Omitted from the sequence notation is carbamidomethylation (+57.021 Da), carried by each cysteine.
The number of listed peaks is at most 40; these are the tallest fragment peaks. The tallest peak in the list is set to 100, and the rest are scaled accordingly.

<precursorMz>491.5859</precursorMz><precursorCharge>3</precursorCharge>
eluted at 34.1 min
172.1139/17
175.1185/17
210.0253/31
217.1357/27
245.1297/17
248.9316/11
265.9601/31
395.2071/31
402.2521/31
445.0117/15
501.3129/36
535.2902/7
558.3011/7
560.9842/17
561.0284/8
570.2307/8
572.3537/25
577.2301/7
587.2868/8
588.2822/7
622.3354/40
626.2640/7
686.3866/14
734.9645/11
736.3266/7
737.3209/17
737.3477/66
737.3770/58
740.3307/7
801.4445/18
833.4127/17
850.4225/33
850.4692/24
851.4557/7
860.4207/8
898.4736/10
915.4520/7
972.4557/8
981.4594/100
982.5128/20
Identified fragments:
| m/z | ion |
|---|---|
| 175.1185 | y1 |
| 402.2521 | y3 |
| 501.3129 | y4 |
| 572.3537 | y5 |
| 686.3866 | y6 |
| 915.4520 | y8 |
| 972.4557 | b10 |
Ranked matches: {"NSSGLVNDNAVNLR": "90%"}
Molecular formula: C59H101N21O23; Precursor error: -1.4 ppm; Bonds covered: 6 of 13; Residues the ladder does not order: N1-V6, N7-D8, N12-L13

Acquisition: Protein cleavage by trypsin.